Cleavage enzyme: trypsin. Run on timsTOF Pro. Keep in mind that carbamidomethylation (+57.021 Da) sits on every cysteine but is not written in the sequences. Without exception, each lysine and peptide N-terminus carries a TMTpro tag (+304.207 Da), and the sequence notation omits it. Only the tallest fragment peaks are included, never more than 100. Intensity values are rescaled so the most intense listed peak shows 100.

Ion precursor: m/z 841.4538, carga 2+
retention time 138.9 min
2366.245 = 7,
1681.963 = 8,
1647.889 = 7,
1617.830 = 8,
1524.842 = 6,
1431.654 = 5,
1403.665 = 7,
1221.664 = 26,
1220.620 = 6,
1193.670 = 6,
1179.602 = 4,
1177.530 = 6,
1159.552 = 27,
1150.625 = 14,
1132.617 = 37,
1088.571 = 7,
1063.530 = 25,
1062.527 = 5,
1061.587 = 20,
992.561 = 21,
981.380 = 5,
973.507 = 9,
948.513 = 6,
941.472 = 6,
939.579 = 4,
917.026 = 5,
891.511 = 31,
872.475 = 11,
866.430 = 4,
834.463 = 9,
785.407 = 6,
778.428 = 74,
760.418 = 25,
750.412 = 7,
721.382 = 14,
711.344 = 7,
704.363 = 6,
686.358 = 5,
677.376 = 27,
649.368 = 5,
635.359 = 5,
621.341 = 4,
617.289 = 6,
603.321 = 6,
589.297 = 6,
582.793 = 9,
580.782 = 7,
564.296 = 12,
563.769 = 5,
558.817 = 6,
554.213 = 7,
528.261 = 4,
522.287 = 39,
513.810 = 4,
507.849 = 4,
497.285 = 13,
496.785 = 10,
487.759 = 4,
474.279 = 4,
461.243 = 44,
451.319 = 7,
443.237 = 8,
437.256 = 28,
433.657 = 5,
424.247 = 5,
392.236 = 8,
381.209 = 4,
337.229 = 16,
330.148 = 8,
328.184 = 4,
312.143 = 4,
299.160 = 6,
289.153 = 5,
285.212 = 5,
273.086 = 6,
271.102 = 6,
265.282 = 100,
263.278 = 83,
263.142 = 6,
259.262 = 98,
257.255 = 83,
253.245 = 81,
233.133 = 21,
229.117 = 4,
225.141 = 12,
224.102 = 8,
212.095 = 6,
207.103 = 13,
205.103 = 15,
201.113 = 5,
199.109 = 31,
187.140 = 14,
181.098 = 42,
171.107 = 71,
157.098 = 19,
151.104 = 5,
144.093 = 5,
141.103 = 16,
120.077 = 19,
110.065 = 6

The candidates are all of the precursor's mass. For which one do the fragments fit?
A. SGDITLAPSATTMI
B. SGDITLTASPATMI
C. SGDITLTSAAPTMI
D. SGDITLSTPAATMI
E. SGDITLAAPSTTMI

SGDITLTSAAPTMI (C).

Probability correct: 99%
Peak assignments: y2 = 263.142 | PTM internal = 330.148 | y4-H2O = 443.237 | y4 = 461.243 | b3 = 564.296 | y6 = 603.321 | b4 = 677.376 | b5-H2O = 760.418 | b5 = 778.428 | b6 = 891.511 | b7 = 992.561 | b8-H2O = 1061.587 | b9-H2O = 1132.617 | b9 = 1150.625 | a10 = 1193.670 | b10 = 1221.664